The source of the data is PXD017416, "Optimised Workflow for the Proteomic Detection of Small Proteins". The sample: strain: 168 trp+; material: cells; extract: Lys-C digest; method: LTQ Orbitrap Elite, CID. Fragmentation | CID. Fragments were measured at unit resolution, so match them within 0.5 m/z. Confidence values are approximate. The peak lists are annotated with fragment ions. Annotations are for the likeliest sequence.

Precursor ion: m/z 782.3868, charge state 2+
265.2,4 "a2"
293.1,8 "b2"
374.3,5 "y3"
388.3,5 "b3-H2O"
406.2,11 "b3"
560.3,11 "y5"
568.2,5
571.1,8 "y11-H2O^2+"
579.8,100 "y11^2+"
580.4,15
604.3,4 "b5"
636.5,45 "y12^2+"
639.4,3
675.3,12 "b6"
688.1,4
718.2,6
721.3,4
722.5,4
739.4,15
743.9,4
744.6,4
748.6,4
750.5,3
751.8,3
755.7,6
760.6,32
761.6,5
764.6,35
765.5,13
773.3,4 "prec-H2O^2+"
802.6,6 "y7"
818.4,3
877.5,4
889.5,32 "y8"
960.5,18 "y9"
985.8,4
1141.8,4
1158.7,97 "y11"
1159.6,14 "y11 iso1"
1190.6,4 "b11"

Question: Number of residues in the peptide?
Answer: Number of residues: 14.

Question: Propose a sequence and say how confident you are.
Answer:
- EYLPTASNQGENLK: confident, 99%

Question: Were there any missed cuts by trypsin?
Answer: None.

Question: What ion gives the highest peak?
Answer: The ion at m/z 579.8 is y11^2+, corresponding to the last 11 residues (PTASNQGENLK), charge 2+.

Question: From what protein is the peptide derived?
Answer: Uncharacterized protein YwnB (ywnB, P71037), residues 124 to 137.